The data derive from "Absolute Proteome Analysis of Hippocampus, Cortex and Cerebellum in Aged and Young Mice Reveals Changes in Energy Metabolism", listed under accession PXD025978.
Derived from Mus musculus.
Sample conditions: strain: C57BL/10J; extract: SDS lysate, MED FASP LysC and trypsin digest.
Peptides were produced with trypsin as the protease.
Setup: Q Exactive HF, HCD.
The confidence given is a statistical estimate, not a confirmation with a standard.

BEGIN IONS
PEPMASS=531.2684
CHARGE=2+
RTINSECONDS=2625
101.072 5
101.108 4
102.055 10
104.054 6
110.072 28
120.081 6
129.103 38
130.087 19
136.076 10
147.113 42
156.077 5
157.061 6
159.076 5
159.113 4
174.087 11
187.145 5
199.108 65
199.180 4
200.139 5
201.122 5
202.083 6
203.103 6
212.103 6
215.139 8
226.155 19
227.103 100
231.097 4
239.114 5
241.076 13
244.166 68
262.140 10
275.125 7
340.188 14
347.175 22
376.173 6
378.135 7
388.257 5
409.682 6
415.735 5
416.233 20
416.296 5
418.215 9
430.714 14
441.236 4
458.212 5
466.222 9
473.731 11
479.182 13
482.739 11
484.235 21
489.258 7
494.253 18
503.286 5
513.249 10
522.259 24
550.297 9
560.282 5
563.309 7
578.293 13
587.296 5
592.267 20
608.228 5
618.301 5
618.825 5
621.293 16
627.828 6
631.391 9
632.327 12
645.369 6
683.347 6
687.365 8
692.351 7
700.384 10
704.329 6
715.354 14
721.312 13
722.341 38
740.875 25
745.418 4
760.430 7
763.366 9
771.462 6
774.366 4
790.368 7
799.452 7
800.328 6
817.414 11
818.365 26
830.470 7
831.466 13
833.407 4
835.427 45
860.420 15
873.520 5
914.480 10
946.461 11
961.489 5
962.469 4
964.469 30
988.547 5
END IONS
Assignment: PEITHHCPK (prob. 0.90)
Modifications: none | Calculated monoisotopic mass: 1060.5124 Da | Precursor error: +9.3 ppm | Explained intensity: 65% | Cleavages seen: 8 of 8 | Source protein: Cell division control protein 42 homolog (Cdc42, P60766) | Peptide ends: one end was not made by the enzyme
Labelled peaks: {"147.113": "y1 +K", "244.166": "y2 +P", "347.175": "y3 +C", "484.235": "y4 +H", "621.293": "y5 +H", "722.341": "y6 +T", "835.427": "y7 +I", "418.215": "y7^2", "964.469": "y8 +E", "482.739": "y8^2", "227.103": "b2 +PE", "340.188": "b3 +I", "441.236": "b4 +T", "578.293": "b5 +H", "715.354": "b6 +H", "818.365": "b7 +C", "409.682": "b7^2", "458.212": "b8^2 +P", "129.103": "y1-18", "130.087": "y1-17", "226.155": "y2-18", "466.222": "y4-18", "704.329": "y6-18", "817.414": "y7-18", "946.461": "y8-18", "473.731": "y8-18^2", "560.282": "b5-18", "199.108": "a2", "550.297": "a5", "790.368": "a7", "522.259": "precursor-18^2", "187.145": "int IT-28", "215.139": "int IT", "239.114": "int TH", "241.076": "int HC", "275.125": "int HH", "376.173": "int THH", "378.135": "int HHC", "479.182": "int THHC", "489.258": "int ITHH", "101.108": "Imm-K", "102.055": "Imm-E", "110.072": "Imm-H"}